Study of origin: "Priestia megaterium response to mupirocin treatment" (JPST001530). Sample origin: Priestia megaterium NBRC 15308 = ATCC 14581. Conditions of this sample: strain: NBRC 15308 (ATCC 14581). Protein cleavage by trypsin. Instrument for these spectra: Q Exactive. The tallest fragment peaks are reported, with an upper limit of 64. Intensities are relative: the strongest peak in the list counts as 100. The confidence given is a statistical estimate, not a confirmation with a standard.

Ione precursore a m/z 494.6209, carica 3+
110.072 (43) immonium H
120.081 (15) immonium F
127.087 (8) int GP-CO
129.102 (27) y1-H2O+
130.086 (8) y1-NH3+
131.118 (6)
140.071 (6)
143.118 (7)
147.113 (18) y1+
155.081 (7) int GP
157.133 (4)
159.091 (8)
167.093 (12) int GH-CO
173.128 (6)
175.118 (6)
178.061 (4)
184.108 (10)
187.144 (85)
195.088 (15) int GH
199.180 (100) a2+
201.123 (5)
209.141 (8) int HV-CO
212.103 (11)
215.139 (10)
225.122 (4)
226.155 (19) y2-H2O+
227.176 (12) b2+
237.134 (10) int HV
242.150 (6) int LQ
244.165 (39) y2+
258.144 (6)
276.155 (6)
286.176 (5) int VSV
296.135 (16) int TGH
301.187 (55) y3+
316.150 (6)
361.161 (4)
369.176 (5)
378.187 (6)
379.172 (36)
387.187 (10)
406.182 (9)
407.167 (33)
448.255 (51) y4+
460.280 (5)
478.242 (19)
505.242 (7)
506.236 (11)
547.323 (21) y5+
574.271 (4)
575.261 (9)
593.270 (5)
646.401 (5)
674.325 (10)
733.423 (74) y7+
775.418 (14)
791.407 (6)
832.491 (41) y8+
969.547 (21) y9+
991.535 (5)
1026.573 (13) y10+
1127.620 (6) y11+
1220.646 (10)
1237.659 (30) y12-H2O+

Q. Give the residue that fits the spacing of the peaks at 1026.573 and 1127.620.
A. Observed difference: 101.047. Matching residue: threonine (T). Residue mass: 101.048.

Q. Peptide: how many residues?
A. 14 residues in total.

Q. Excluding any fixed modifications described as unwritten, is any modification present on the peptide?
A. No, none to report.

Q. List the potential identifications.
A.
1) LLQTGHVSVVFGPK, 0.99

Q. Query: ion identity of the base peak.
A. Peak m/z 199.180 -> a2+: the first 2 residues (LL), charge 1+, minus CO.

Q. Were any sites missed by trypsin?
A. None were missed.